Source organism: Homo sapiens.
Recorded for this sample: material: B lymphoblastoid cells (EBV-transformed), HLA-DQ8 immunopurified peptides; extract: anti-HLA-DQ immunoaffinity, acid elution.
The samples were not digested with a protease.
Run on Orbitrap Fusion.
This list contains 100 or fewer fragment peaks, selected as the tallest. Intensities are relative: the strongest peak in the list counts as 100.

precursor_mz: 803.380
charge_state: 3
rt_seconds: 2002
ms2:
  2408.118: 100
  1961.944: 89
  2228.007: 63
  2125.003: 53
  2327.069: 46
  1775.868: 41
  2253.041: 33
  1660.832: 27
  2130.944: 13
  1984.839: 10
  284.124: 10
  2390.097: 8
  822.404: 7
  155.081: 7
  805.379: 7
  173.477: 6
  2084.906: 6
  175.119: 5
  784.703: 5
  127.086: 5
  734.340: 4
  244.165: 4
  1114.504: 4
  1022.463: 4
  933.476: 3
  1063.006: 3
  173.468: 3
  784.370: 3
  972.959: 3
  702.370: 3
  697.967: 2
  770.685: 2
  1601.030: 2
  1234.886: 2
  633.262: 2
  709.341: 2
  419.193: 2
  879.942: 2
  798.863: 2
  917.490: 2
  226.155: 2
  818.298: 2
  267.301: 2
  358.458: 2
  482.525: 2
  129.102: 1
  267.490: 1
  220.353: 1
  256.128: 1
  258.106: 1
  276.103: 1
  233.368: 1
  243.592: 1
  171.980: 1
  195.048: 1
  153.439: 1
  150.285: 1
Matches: {"GPEYWDQETRNVKAQSQTDR": "99%"}
Mods: none
Chemical formula: C101H154N32O37
Monoisotopic mass: 2407.1153 Da
Intensity explained: 61%
Precursor neutral mass: 2407.118 Da
Residues whose order the peaks leave open: Q7-E8, T9-V12, Q15-D19
Assignments: a2 127.086, b2 155.081, y1 175.119, a3 256.128, internal QE 258.106, b3 284.124, b5 633.262, y12(2+) 702.370, y6 734.340, y19(3+) 784.370, y19(3+) 13C 784.703, y7 805.379, y14-NH3(2+) 822.404, y8 933.476, y16-NH3(2+) 972.959, y17(2+) 1063.006, y14 1660.832, y15 1775.868, y16 1961.944, y17 2125.003, precursor 2408.118